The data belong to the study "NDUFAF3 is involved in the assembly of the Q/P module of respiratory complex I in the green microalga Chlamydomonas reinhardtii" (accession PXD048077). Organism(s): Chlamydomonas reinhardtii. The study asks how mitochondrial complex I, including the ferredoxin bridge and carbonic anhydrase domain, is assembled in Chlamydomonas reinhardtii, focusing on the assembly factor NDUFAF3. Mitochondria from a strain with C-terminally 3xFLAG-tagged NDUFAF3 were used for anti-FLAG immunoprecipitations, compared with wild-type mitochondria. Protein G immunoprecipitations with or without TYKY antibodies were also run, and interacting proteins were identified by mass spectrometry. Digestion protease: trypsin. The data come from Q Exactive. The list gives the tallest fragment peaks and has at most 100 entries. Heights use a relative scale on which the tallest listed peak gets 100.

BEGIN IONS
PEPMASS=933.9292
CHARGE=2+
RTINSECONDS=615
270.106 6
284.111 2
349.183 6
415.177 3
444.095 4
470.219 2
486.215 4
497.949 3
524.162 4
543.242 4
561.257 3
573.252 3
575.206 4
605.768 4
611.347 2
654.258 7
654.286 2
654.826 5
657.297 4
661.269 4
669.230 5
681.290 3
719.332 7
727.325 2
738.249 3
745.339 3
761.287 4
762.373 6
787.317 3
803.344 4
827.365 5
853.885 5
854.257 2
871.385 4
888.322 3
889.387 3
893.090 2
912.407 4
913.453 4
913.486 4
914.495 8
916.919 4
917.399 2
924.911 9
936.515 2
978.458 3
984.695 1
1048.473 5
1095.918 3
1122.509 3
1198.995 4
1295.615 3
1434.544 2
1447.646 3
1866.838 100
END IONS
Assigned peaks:
m/z 349.183: y3 +SSR
m/z 561.257: y5 +PD
m/z 719.332: y7 +SA
m/z 978.458: y10 +AST
m/z 1122.509: y12 +GS
m/z 415.177: b4
m/z 486.215: b5 +A
m/z 573.252: b6 +S
m/z 745.339: b8 +TA
m/z 889.387: b10 +GS
m/z 543.242: y5-H2O
m/z 803.344: y8-NH3
m/z 1048.473: y11-NH3
m/z 727.325: b8-H2O
m/z 871.385: b10-H2O
m/z 924.911: p-H2O^2+
m/z 1866.838: p
Candidate sequences: {"TPDTASTAGSASTSAPDSSR": 0.90}
Modifications: none; Elemental formula: C72H119N23O35; Calculated monoisotopic mass: 1865.8239 Da; Error: +10.7 ppm; Bonds covered: 8 of 19; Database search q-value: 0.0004; Source protein: Pseudouridine synthase RsuA/RluA-like domain-containing protein (CHLRE_10g428400v5, A0A2K3D9P1); Species: Chlamydomonas reinhardtii; Observed mass: 1865.844 Da